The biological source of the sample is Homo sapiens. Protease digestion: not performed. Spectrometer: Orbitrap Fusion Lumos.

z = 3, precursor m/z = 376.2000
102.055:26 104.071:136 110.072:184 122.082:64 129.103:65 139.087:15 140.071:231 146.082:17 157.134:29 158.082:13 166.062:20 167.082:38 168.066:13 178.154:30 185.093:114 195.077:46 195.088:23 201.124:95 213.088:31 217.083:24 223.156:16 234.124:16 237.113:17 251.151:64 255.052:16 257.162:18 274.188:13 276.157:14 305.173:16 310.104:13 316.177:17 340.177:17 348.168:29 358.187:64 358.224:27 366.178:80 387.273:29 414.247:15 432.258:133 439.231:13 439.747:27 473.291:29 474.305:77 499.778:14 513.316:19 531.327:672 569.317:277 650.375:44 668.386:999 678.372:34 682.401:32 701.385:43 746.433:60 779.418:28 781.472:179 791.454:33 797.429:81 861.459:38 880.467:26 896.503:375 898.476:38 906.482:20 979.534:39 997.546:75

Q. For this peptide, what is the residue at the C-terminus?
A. The residue is valine (V).

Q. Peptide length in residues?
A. Its length is 10 residues.

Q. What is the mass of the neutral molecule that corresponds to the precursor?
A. Applying (m/z − 1.00728) × 3 yields 1125.578 Da.

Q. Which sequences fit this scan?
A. ETDLHGSLRV 0.99

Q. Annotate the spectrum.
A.
668.386,y6
531.327,y5
896.503,y8
110.072,imm(H)
781.472,y7
201.124,internal-SL
366.178,internal-DLH
474.305,y4
997.546,y9
251.151,internal-LH
650.375,y6-H2O
979.534,y9-H2O
213.088,b2-H2O
387.273,y3
439.747,y8-H2O^2
102.055,a1
217.083,internal-TD
195.088,internal-HG
513.316,y5-H2O
257.162,y2-NH3
223.156,internal-LH-CO
414.247,internal-GSLR
274.188,y2